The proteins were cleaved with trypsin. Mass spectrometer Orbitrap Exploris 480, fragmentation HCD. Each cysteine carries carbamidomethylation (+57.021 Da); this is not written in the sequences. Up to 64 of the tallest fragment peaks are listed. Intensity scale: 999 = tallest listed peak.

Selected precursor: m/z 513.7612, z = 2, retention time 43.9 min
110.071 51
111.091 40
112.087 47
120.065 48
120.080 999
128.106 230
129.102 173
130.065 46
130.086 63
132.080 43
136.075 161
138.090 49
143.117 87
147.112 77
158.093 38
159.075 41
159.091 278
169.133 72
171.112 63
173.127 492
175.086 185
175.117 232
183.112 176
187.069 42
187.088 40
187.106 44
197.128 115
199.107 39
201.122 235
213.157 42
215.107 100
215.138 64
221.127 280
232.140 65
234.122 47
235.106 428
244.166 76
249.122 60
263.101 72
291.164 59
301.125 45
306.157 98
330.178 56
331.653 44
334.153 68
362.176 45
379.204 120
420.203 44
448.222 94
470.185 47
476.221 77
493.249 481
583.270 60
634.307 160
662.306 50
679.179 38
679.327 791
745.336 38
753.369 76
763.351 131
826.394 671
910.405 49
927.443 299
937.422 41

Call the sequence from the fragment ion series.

The precursor ion (m/z 513.7612, charge 2+) has a neutral mass of 1025.508 Da.

y series (read from the C-terminus; start 19.018, water plus a proton):
y1 175.117: +156.099 = R
y2 232.140: +57.023 = G
y3 379.204: +147.064 = F
y4 493.249: +114.045 = N
y5 679.327: +186.078 = W
y6 826.394: +147.067 = F
y7 927.443: +101.049 = T
What is left from the last y ion to MH+: 99.07 = V

The spectrum matches VTFWNFGR, whose calculated mass is 1025.508 Da.

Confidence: 0.99
Explained peaks:
F immonium: 120.080
y5+: 679.327
y6+: 826.394
a2+: 173.127
y4+: 493.249
y7+: 927.443
TF-CO internal: 221.127
W immonium: 159.091
b2+: 201.122
y1+: 175.117
b2-H2O+: 183.112
y3+: 379.204
FW-CO internal: 306.157
y4-NH3+: 476.221
FW internal: 334.153
y2+: 232.140
TF internal: 249.122
b3-H2O+: 330.178
y5-NH3+: 662.306
R-NH3 immonium: 112.087
y3-NH3+: 362.176
WN internal: 301.125
y5-NH3++: 331.653
y1-NH3+: 158.093